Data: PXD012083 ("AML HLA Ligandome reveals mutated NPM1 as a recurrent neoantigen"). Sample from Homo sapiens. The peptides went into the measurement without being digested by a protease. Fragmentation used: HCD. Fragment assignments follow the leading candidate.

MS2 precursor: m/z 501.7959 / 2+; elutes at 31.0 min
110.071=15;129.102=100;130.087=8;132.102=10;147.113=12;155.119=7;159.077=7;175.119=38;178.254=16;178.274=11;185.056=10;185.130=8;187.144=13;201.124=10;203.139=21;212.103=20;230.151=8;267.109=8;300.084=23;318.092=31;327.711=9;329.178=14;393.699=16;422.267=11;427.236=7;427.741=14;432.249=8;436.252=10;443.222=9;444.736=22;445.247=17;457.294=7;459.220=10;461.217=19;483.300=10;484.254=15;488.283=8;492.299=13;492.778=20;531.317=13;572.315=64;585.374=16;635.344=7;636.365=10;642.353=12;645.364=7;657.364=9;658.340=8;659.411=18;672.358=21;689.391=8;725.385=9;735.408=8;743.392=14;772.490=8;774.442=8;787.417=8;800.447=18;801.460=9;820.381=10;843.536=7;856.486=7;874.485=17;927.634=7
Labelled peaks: 132.102: y1, 185.130: y2-18, 203.139: y2, 230.151: b2, 427.236: b8-18^2, 427.741: b8-17^2, 436.252: b8^2, 531.317: y5, 642.353: y6-18, 672.358: b6, 800.447: b7, 856.486: y8-18, 874.485: y8
Putative IDs: {"KTIEEAKAI": 0.95}
Modified residues: none; Molecular formula: C44H79N11O15; Calculated monoisotopic mass: 1001.5757 Da; Mass error: +1.5 ppm; Source protein: Cilia- and flagella-associated protein 298 (CFAP298, P57076); Neutral mass: 1001.577 Da